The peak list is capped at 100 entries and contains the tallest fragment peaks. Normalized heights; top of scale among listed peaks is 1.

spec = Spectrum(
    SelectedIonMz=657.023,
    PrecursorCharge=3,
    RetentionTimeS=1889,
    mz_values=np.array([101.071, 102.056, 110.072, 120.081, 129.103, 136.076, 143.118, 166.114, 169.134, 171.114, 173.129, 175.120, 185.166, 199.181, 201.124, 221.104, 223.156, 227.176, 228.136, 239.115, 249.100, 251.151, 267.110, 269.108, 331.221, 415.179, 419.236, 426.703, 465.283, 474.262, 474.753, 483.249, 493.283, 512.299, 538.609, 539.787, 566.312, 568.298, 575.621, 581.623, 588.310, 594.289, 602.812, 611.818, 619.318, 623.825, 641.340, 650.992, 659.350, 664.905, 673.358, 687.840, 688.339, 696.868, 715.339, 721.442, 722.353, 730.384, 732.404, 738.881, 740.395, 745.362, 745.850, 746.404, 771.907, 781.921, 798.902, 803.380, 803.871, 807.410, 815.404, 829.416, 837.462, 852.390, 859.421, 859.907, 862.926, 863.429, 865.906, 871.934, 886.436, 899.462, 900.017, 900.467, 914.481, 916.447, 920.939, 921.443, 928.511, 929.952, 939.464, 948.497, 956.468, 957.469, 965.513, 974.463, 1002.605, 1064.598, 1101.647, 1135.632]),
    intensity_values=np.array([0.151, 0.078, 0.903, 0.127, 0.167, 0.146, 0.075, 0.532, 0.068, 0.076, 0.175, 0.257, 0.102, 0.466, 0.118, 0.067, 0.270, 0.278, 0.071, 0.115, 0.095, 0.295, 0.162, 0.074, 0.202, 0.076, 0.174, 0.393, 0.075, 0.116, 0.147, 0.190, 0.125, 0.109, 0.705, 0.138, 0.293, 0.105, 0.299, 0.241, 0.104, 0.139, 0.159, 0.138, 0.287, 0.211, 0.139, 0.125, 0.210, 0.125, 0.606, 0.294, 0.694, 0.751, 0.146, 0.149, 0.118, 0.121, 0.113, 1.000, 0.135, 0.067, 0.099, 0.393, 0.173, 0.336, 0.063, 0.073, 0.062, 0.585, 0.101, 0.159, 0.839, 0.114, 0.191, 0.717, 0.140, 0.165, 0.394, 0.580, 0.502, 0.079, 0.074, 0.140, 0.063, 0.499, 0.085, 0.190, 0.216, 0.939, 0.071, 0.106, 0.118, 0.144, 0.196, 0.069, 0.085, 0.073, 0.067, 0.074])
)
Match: LLEHMVDTVVSLEGDRR (confidence 90%)
Modifications: none | Explained intensity: 35% | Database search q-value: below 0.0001 | Protein: DNA repair protein RadA (radA, Q72BP4) | Residues: 228-244 | Neutral mass: 1968.047 Da
Annotation:
- 102.06: imm. E
- 110.07: imm. H
- 166.11: y2²⁺
- 175.12: y1
- 199.18: a2
- 227.18: b2
- 331.22: y2
- 465.28: a4
- 493.28: b4
- 538.61: y14³⁺
- 566.31: y10²⁺
- 581.62: y15³⁺
- 619.32: y16³⁺
- 623.83: y11²⁺
- 673.36: y12²⁺
- 738.88: y13²⁺
- 798.90: y14-NH3²⁺
- 807.41: y14²⁺
- 815.40: y7-NH3
- 862.93: y15-H2O²⁺
- 863.43: y15-H2O²⁺+i
- 871.93: y15²⁺
- 914.48: y8-NH3
- 939.46: b8
Likely co-fragmented peptide: NRVDTEHLLGSLGVAVQPVEHLSR (4+, m/z 657.35): y4 512.30, y5 641.34, b6 715.34, y7 837.46, y10 1135.63

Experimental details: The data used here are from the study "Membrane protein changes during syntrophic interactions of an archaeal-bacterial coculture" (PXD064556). Organisms in this study: Nitratidesulfovibrio vulgaris str. Hildenborough and Methanococcus maripaludis S2. Sample conditions: material: whole cells; medium: CCMA medium, anaerobic, 37 °C; time: stationary phase. For digestion, trypsin was used. Fragmentation was carried out by HCD, with Orbitrap Exploris 480 as the instrument.